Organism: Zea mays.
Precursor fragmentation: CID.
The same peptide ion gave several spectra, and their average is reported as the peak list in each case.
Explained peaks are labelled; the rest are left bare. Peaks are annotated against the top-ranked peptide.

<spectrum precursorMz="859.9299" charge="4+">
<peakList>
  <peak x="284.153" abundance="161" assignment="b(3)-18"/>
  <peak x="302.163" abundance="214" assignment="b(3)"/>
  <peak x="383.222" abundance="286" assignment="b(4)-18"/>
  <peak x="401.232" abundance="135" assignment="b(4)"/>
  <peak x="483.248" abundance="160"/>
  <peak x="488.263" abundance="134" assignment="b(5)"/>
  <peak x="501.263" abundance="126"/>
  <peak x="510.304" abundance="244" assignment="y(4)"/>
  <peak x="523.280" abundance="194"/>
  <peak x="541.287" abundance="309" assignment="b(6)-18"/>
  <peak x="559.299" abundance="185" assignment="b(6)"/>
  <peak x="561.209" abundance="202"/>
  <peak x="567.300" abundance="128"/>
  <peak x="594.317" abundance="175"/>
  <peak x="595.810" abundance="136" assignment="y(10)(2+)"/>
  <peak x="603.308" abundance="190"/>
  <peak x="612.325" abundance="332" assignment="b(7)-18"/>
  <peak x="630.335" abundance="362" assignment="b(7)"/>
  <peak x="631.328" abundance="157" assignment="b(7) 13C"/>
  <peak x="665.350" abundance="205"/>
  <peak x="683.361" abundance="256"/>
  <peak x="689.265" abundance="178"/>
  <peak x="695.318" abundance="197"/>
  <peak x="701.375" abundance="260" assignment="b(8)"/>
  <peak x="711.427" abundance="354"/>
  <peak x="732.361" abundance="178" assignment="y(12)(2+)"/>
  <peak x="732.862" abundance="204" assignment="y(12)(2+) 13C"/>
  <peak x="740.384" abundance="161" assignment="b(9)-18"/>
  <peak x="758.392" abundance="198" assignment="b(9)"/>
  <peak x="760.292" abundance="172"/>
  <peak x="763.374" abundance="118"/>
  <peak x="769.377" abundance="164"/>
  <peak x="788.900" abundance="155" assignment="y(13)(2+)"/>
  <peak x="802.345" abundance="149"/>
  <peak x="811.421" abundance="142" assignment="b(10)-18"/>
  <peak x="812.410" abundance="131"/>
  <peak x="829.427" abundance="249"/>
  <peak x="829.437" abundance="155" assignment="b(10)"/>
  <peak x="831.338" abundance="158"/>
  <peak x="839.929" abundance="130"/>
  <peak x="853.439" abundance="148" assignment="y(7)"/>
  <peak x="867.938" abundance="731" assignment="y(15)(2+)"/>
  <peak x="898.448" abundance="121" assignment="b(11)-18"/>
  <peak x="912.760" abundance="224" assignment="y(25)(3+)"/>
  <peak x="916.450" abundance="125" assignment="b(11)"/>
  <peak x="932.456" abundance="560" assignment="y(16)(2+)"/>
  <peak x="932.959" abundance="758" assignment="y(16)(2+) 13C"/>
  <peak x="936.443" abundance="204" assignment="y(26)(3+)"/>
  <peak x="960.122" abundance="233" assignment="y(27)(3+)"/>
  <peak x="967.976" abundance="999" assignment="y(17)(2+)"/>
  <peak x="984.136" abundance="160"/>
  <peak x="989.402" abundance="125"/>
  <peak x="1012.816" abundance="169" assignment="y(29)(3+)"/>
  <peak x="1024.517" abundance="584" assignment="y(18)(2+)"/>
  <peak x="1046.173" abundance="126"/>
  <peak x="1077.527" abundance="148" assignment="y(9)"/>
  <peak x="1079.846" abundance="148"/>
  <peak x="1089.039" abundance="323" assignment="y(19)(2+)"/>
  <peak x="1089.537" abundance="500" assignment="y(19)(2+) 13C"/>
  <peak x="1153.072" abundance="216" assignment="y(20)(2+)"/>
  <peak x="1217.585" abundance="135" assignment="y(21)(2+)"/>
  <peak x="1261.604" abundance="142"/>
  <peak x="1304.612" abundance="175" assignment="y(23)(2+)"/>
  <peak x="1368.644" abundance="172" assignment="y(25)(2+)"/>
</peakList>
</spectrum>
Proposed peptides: {"TVTVSAAAGASSEQELAEGTLSWLSHDLDHVVR": "confident, 99%"}
Elemental formula: C147H234N42O53; Theoretical neutral mass: 3435.6906 Da; Bond coverage: 22 of 32; Order taken from the database: T1-T3, G19-T20, S22-W23, S25-H26, D27-D29, H30-R33